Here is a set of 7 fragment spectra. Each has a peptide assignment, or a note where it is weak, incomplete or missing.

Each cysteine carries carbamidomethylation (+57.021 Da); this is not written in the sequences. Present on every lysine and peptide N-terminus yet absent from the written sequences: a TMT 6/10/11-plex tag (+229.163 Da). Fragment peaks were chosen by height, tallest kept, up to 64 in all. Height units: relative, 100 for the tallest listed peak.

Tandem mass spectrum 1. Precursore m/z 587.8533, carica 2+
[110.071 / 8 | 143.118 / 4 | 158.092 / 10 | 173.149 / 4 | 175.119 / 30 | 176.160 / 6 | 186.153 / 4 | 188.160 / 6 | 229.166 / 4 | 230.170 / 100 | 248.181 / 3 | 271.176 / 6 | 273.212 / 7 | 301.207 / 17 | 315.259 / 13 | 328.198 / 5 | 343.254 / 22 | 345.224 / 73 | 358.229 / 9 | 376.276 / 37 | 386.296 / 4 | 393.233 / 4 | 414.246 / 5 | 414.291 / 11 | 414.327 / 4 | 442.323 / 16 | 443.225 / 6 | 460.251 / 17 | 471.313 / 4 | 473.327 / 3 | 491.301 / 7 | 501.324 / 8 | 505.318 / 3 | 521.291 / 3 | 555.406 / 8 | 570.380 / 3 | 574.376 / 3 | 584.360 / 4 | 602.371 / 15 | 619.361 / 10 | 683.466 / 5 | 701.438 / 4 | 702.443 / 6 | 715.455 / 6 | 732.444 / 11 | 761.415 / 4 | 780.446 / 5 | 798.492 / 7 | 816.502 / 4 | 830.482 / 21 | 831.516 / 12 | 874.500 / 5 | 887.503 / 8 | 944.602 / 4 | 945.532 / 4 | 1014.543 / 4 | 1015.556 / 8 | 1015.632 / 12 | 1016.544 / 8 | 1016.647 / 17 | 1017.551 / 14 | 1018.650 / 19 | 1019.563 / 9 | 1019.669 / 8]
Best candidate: AISTLN[+0.9840]GLR
Confidence: 99%
Monoisotopic mass: 1173.6920 Da | Protein: ELAV-like protein 1 (Elavl1, B5DF91) | Taxon: Rattus norvegicus
Ions assigned: y(1) = 175.119, y(3) = 345.224, y(4) = 460.251, y(7) = 761.415, y(8) = 874.500, b(1) = 301.207, b(2) = 414.291, b(3) = 501.324, b(4) = 602.371, b(5) = 715.455, b(6) = 830.482, b(7) = 887.503, y(1)-NH3 = 158.092, y(2)-NH3 = 271.176, y(3)-NH3 = 328.198, y(4)-NH3 = 443.225, b(4)-H2O = 584.360, a(1) = 273.212, a(2) = 386.296, a(3) = 473.327, a(4) = 574.376, intact tag = 230.170

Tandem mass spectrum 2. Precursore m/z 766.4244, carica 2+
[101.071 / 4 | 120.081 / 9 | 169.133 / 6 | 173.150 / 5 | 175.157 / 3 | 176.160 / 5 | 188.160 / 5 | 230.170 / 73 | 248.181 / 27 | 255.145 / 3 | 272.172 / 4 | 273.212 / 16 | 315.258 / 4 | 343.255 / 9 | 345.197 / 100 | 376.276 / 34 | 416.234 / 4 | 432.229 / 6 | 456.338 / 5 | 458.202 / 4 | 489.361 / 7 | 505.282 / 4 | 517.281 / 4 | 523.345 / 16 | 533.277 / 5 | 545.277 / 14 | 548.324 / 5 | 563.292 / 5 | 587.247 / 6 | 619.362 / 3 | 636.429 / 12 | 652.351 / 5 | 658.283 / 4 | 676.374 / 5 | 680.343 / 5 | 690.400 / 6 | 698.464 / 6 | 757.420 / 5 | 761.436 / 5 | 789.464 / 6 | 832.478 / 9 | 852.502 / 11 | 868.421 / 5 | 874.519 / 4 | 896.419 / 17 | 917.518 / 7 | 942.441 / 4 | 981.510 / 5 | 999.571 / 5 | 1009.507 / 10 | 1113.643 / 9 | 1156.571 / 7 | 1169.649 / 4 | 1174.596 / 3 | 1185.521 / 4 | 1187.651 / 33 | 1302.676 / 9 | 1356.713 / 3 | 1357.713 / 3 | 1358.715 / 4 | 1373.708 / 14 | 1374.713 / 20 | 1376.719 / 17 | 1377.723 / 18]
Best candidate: N[+0.9840]STFSELFK
Confidence: 99%
Monoisotopic mass: 1530.8336 Da | Protein: Transketolase (Tkt, P50137) | Taxon: Rattus norvegicus
Ions assigned: y(1) = 376.276, y(2) = 523.345, y(3) = 636.429, y(5) = 852.502, y(6) = 999.571, y(8) = 1187.651, b(1) = 345.197, b(2) = 432.229, b(3) = 533.277, b(4) = 680.343, b(6) = 896.419, b(7) = 1009.507, b(8) = 1156.571, y(8)-H2O = 1169.649, a(3) = 505.282, a(4) = 652.351, a(6) = 868.421, a(7) = 981.510, p-H2O²⁺ = 757.420, F immonium = 120.081, intact tag = 230.170

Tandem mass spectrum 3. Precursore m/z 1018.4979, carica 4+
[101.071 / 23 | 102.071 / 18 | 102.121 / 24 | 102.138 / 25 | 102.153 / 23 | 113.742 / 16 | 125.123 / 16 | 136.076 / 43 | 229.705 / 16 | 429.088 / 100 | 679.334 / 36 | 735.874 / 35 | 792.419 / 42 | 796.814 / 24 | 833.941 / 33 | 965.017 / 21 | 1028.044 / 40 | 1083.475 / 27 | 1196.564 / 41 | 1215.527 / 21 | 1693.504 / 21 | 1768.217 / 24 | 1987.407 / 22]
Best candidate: no peptide assigned

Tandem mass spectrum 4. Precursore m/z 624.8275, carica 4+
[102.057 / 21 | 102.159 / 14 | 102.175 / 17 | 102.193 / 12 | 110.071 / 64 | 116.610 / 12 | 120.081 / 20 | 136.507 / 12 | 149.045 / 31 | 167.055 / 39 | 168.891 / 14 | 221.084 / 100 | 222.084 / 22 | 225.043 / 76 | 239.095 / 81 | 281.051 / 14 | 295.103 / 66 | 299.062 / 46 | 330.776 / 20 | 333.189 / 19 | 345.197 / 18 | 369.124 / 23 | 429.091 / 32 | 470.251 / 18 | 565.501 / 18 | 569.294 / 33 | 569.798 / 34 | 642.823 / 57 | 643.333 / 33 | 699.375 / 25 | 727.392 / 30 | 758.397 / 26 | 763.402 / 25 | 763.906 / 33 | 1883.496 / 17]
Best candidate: N[+0.9840]GQVELHEFLQLMSAVHTGR
Confidence: 90%
Monoisotopic mass: 2495.2794 Da | Protein: Glycerol-3-phosphate dehydrogenase, mitochondrial (Gpd2, P35571) | Taxon: Rattus norvegicus
Ions assigned: y(3) = 333.189, y(4) = 470.251, y(7) = 727.392, b(1) = 345.197, b(5) = 758.397, b(8)²⁺ = 569.294, b(9)²⁺ = 642.823, b(10)²⁺ = 699.375, b(11)²⁺ = 763.402, E immonium = 102.057, H immonium = 110.071, F immonium = 120.081, b(8)²⁺ isotope = 569.798, b(11)²⁺ isotope = 763.906

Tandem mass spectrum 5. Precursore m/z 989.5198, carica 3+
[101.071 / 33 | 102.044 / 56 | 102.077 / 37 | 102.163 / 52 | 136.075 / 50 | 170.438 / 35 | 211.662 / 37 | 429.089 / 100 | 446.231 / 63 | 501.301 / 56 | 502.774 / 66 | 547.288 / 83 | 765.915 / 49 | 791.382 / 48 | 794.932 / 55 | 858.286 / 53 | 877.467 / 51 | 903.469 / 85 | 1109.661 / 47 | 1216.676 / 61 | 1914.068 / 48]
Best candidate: RN[+0.9840]DFQLIGIQDGYLSLLQDSGEVR
Confidence: 85%
Monoisotopic mass: 2965.5348 Da
Ions assigned: y(5) = 547.288, y(8) = 903.469, y(11) = 1216.676, b(2) = 501.301, b(5)²⁺ = 446.231, b(6)²⁺ = 502.774, b(11)²⁺ = 765.915, Q immonium = 101.071, Y immonium = 136.075

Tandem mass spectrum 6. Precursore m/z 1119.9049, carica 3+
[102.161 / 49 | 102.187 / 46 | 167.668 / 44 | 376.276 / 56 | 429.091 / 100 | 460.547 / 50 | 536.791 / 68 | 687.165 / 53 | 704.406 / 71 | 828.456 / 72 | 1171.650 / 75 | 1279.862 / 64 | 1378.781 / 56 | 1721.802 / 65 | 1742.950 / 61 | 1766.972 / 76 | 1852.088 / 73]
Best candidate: QQDLNIMVLASSSTVVMQDESFPACK picked at isotope +1
Confidence: 60%
Ions assigned: y(1) = 376.276, y(4) = 704.406, b(5) = 828.456, b(8) = 1171.650

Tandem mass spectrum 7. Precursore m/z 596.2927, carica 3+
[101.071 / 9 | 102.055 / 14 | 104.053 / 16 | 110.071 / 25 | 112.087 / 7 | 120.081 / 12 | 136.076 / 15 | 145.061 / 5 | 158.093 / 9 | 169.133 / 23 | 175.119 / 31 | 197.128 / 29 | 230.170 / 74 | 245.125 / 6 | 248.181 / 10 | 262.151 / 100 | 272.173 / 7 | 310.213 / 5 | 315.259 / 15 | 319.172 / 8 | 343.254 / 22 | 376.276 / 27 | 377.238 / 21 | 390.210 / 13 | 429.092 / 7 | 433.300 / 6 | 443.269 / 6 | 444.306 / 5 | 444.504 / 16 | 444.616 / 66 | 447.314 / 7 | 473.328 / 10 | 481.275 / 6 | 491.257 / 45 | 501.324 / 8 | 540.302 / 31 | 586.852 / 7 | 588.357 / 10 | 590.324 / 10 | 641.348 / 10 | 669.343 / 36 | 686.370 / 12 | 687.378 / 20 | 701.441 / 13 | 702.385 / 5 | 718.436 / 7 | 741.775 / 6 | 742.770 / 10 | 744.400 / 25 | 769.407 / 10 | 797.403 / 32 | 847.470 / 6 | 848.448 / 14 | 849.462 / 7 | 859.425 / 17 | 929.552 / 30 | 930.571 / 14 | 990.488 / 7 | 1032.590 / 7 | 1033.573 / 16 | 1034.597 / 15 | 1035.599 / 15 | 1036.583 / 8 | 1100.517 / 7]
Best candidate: FYEQMN[+0.9840]GPVTAGSR
Confidence: 90%
Monoisotopic mass: 1785.8559 Da
Ions assigned: y(1) = 175.119, y(2) = 262.151, y(3) = 319.172, y(4) = 390.210, y(5) = 491.257, y(6) = 590.324, y(7) = 687.378, y(8) = 744.400, y(9) = 859.425, b(1) = 377.238, b(2) = 540.302, b(3) = 669.343, b(4) = 797.403, y(1)-NH3 = 158.093, y(2)-NH3 = 245.125, y(11)-H2O = 1100.517, a(3) = 641.348, a(4) = 769.407, int(GS) = 145.061, int(PV-CO) = 169.133, int(PV) = 197.128, Q immonium = 101.071, E immonium = 102.055, M immonium = 104.053, R-NH3 immonium = 112.087, F immonium = 120.081, Y immonium = 136.076, intact tag = 230.170

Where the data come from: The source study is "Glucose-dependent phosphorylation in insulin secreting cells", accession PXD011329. The sample is from Rattus norvegicus. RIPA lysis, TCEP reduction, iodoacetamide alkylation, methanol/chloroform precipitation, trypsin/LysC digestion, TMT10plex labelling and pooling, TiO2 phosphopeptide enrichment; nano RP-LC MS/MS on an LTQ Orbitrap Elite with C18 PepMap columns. Proteins were digested with trypsin. The peptides were measured on LTQ Orbitrap Elite.